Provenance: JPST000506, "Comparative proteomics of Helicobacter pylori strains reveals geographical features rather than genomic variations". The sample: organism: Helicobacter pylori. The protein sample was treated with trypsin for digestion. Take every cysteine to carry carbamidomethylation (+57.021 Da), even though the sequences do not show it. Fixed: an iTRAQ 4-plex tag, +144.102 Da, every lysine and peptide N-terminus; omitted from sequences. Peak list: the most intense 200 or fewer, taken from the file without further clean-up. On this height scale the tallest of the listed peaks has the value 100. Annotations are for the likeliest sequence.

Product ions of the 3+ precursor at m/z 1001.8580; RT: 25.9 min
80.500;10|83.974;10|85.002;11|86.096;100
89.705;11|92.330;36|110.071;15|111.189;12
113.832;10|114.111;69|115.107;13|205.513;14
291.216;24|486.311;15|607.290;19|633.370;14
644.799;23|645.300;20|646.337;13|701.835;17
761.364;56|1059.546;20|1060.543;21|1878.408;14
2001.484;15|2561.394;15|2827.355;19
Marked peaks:
| m/z | ion |
|---|---|
| 291.216 | y1 |
| 633.370 | y4 |
| 1059.546 | y8 |
| 486.311 | b3 |
| 646.337 | b4 |
| 761.364 | b5 |
| 86.096 | imm L/I |
| 114.111 | reporter |
| 115.107 | reporter |
| 1060.543 | y8 M+1 |
Peptide: DLLCDPQTSGGLLLAVM(+15.99)PEAENEVK [90%]
Formula: C123[13C]6H215N31[15N]2O44S2
Calculated monoisotopic mass: 3002.5184 Da
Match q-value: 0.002
Measured neutral mass: 3002.552 Da
Order not fixed by the main ion series: D1-L3, P6-M17, P18-E21, N22-V24